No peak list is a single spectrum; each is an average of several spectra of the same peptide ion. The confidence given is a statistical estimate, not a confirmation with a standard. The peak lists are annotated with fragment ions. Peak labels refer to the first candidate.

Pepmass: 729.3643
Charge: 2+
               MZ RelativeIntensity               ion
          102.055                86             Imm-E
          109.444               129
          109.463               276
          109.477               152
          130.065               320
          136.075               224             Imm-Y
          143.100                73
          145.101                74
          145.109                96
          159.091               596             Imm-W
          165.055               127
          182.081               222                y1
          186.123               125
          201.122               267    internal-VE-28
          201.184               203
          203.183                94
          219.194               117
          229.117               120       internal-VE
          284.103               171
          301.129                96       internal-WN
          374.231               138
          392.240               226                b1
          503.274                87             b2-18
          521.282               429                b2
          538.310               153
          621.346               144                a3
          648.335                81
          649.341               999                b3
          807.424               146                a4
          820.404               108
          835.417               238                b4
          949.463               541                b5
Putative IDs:
1. [iTRAQ8plex]-SEQWNVEVY - 0.99
Modified residues: an iTRAQ 8-plex tag on the N-terminus
Formula: C59[13C]7H96N15[15N]O21
Calculated monoisotopic mass: 1456.7141 Da
Cleavages seen: 6 of 8
From protein: Ferredoxin--NADP reductase, leaf isozyme 1, chloroplastic (LFNR1, Q9FKW6)
Residues the ladder does not order: V6-V8

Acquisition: This sample is of Arabidopsis thaliana origin. The data were collected using HCD fragmentation.